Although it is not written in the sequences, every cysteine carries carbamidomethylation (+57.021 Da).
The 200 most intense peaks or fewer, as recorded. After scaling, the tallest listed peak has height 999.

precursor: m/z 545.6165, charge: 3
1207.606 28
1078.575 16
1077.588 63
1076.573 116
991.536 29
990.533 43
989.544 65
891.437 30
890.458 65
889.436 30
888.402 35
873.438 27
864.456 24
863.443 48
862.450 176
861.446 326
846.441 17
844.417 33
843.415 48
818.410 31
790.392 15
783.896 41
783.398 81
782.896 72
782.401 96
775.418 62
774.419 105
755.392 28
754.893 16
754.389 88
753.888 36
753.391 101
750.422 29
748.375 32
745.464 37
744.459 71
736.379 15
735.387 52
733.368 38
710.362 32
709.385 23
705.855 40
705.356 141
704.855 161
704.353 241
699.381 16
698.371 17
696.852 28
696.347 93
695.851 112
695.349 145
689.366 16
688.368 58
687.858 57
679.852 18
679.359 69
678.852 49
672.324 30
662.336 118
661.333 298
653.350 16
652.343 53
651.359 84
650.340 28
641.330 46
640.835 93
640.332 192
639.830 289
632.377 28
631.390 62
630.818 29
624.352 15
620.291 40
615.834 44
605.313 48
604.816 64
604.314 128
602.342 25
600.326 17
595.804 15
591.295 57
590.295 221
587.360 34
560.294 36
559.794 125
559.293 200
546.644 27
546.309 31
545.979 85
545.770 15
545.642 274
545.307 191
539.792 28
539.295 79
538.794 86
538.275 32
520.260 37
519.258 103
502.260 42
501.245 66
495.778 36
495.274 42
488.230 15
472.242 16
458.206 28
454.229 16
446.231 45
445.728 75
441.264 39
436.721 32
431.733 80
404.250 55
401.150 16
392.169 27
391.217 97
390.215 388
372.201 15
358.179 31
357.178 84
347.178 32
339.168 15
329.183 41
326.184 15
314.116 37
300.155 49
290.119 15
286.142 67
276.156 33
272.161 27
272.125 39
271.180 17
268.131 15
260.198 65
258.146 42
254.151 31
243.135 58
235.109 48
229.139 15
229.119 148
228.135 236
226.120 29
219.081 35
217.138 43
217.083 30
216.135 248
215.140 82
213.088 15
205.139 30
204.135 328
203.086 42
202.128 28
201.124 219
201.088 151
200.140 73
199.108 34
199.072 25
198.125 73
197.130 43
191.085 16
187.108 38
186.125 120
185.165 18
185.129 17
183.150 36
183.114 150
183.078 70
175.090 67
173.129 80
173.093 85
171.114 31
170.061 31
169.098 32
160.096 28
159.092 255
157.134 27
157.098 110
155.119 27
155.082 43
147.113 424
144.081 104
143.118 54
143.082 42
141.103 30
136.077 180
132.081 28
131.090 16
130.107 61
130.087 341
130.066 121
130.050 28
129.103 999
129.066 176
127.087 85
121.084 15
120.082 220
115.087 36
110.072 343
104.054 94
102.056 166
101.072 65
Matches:
* AGVEAMSKSLAAEWGK [0.99]
Mods: none
Formula: C71H115N19O23S
Precursor error: +8.7 ppm
Share of listed intensity explained: 64%
From protein: 2,4-dienoyl-CoA reductase [(3E)-enoyl-CoA-producing], mitochondrial (DECR1, Q16698)
Organism: Homo sapiens
Ion assignments: [(147.113, "y1"), (204.135, "y2"), (390.215, "y3"), (519.258, "y4"), (590.295, "y5"), (661.333, "y6"), (774.419, "y7"), (861.446, "y8"), (989.544, "y9"), (495.274, "y9^2"), (1076.573, "y10"), (538.794, "y10^2"), (604.314, "y11^2"), (639.830, "y12^2"), (704.353, "y13^2"), (782.401, "y15^2"), (129.066, "b2"), (228.135, "b3"), (357.178, "b4"), (129.103, "y1-H2O"), (130.087, "y1-NH3"), (187.108, "y2-NH3"), (501.245, "y4-H2O"), (595.804, "y11-NH3^2"), (695.349, "y13-H2O^2"), (339.168, "b4-H2O"), (101.072, "a2"), (200.140, "a3"), (329.183, "a4"), (115.087, "int(AA-CO)"), (143.082, "int(AA)"), (157.098, "int(GV)"), (157.134, "int(LA-CO)"), (173.093, "int(EA-CO)"), (173.129, "int(SL-CO)"), (175.090, "int(AM-CO)"), (183.078, "int(EA-H2O)"), (183.114, "int(SL-H2O)"), (185.129, "int(LA)"), (191.085, "int(MS-CO)"), (198.125, "int(SK-H2O)"), (201.088, "int(EA)"), (201.124, "int(SL)"), (203.086, "int(AM)"), (216.135, "int(SK)"), (219.081, "int(MS)"), (229.119, "int(VE)"), (254.151, "int(SLA-H2O)"), (268.131, "int(GVE-H2O)"), (272.125, "int(AAE)"), (272.161, "int(SLA)"), (286.142, "int(GVE)"), (290.119, "int(AMS)"), (300.155, "int(VEA)"), (347.178, "int(MSK)"), (458.206, "int(AAEW)"), (102.056, "Imm-E"), (104.054, "Imm-M"), (159.092, "Imm-W"), (131.090, "y1-NH3+i"), (160.096, "Imm-W+i"), (202.128, "int(SL)+i"), (205.139, "y2+i"), (217.138, "int(SK)+i"), (229.139, "b3+i"), (358.179, "b4+i"), (391.217, "y3+i"), (495.778, "y9^2+i"), (520.260, "y4+i"), (539.295, "y10^2+i"), (539.792, "y10^2+2i"), (591.295, "y5+i"), (604.816, "y11^2+i"), (605.313, "y11^2+2i"), (640.332, "y12^2+i"), (640.835, "y12^2+2i"), (662.336, "y6+i"), (695.851, "y13-H2O^2+i"), (696.347, "y13-H2O^2+2i"), (696.852, "y13-H2O^2+3i"), (704.855, "y13^2+i"), (705.356, "y13^2+2i"), (705.855, "y13^2+3i"), (775.418, "y7+i"), (782.896, "y15^2+i"), (783.398, "y15^2+2i"), (783.896, "y15^2+3i"), (862.450, "y8+i")]
Probably mixed in: GKIEEDSEVLM[Oxidation]MIK (3+, m/z 546.61): b2 186.125, y2 260.198, y4 538.275, y5 651.359, b6 672.324, b8 888.402

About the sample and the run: The sample under study is from Homo sapiens. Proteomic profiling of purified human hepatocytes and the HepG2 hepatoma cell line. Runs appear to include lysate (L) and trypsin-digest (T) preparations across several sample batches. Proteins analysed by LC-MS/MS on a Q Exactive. Sample details: method: Q Exactive, LC-MS/MS. Protein digestion was performed with trypsin. The technique used to fragment the peptides was HCD.